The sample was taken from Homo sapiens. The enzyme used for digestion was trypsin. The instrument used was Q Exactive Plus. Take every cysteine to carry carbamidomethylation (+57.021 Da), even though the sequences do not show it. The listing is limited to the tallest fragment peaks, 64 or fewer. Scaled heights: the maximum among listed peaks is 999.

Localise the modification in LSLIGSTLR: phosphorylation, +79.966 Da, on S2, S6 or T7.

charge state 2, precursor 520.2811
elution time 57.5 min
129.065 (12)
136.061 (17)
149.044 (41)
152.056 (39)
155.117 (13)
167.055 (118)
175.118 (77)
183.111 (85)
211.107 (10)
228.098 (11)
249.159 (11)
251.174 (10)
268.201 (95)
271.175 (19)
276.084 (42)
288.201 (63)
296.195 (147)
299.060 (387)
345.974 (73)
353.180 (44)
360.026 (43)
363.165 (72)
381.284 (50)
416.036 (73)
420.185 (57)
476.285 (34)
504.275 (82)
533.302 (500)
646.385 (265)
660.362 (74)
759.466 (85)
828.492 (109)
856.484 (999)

The modification sits at S2, so the peptide is LS[Phospho]LIGSTLR. Compatible with y5 at 533.302, y6 at 646.385 and y7 at 759.466: S2. Not compatible: S6. Agreement with y5 at 533.302, y6 at 646.385 and y7 at 759.466 is found for S2 but not for T7.

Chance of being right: 99%
Marked peaks: 175.118 (y1) | 183.111 (b2-98) | 271.175 (y2-17) | 288.201 (y2) | 296.195 (b3-98) | 476.285 (y4) | 533.302 (y5) | 646.385 (y6) | 759.466 (y7) | 828.492 (y8-98)